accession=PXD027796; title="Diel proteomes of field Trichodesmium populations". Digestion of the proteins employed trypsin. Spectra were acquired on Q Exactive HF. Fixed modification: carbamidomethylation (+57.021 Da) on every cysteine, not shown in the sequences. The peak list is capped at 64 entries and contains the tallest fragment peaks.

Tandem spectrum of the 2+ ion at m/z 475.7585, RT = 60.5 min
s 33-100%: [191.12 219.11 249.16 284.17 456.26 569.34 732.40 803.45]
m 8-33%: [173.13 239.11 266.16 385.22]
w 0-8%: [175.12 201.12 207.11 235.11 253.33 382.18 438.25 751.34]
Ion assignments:
a2	191.12
y4	456.26
y5	569.34
y2	284.17
y6	732.40
b2	219.11
y7	803.45
y2-18	266.16
y3	385.22
internal TH	239.11
y4-18	438.25
internal AY-28	207.11
internal AY	235.11
b3	382.18
Candidate peptides: {"FAYIATHK": "99%"}
Theoretical neutral mass: 949.5022 Da
Error: +0.3 ppm
Share of listed intensity explained: 88%